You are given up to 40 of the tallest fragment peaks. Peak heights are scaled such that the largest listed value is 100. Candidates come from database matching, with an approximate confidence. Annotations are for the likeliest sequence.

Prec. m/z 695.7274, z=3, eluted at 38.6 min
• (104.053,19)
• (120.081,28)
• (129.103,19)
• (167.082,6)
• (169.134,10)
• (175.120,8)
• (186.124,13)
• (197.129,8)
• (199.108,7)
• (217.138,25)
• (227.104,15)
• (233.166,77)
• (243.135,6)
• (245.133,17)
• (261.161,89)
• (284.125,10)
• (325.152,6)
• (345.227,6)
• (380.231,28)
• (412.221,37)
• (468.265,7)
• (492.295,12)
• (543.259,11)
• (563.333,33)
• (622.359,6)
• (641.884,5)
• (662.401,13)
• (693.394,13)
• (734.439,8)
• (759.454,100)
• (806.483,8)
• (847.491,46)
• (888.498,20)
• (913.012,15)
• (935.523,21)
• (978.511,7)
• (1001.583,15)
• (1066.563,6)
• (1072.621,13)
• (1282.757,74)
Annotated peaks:
m/z 175.120: y1+
m/z 345.227: y3+
m/z 492.295: y4+
m/z 563.333: y5+
m/z 662.401: y6+
m/z 759.454: y7+
m/z 380.231: y7++
m/z 888.498: y8+
m/z 1001.583: y9+
m/z 1072.621: y10+
m/z 1282.757: y12+
m/z 641.884: y12++
m/z 734.439: y14++
m/z 847.491: y16++
m/z 913.012: y17++
m/z 261.161: b2+
m/z 233.166: a2+
m/z 169.134: PV-CO internal
m/z 186.124: GK internal
m/z 197.129: PV internal
m/z 199.108: PE-CO internal
m/z 227.104: PE internal
m/z 243.135: LE internal
m/z 284.125: PEG internal
m/z 412.221: PEGK internal
m/z 622.359: PEGKPL internal
m/z 104.053: imm(M)
m/z 120.081: imm(F)
Ranked matches:
  LFMPEGKPLALEPVAFAVR, 0.99
Modifications: none
Molecular formula: C99H157N23O24S
Error: +5.3 ppm
Matched intensity: 83%
Backbone bonds with an ion: 13 of 18

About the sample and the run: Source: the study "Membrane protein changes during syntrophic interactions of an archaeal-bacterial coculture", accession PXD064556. The study covers Nitratidesulfovibrio vulgaris str. Hildenborough and Methanococcus maripaludis S2. Recorded for this sample: material: whole cells; medium: CCMA medium, anaerobic, 37 °C; time: stationary phase. enzyme=trypsin. Spectra from Orbitrap Exploris 480, fragmentation method HCD.